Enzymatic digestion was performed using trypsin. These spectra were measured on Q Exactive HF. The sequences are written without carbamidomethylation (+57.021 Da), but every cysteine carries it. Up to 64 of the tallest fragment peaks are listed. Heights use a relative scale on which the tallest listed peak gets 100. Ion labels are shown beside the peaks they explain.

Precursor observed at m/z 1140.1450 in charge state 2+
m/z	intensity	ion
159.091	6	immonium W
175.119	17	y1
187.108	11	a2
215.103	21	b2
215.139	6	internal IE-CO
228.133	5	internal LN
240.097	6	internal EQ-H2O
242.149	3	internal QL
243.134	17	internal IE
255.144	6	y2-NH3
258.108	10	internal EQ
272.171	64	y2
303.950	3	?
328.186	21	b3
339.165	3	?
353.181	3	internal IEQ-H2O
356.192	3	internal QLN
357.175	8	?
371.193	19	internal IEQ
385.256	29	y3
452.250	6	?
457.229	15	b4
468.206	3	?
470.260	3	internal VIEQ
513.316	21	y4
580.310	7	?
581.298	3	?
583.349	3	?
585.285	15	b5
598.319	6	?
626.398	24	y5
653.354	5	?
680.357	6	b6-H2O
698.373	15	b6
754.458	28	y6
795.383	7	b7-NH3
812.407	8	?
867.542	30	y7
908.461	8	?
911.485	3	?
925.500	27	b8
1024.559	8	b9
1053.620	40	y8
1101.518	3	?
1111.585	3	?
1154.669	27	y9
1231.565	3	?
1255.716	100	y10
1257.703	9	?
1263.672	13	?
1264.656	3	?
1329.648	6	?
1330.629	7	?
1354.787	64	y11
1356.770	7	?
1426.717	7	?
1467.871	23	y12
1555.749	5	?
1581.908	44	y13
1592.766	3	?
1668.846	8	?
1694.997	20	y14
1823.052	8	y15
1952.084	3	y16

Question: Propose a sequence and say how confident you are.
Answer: DVIEQLNLVTTWLQLQIPR
Reliability: high, 99%